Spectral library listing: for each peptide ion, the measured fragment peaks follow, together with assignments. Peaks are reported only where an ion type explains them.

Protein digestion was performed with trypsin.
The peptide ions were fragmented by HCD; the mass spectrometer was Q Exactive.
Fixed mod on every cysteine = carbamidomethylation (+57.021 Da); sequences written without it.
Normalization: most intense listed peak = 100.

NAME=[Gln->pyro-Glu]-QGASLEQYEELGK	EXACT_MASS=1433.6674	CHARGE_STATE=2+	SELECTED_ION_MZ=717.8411
995.473 <45%> y8+
849.399 <27%> y7-NH3+
738.363 <31%> y6+
422.205 <28%> b5-H2O+
327.129 <55%> b4+
317.217 <35%> y3+
309.120 <76%> b4-H2O+
212.104 <66%> a3+
204.134 <55%> y2+
147.113 <89%> y1+
141.066 <37%> a2+
136.076 <95%> immonium Y
130.087 <78%> y1-NH3+
129.102 <100%> y1-H2O+
Confidence in the match: almost certain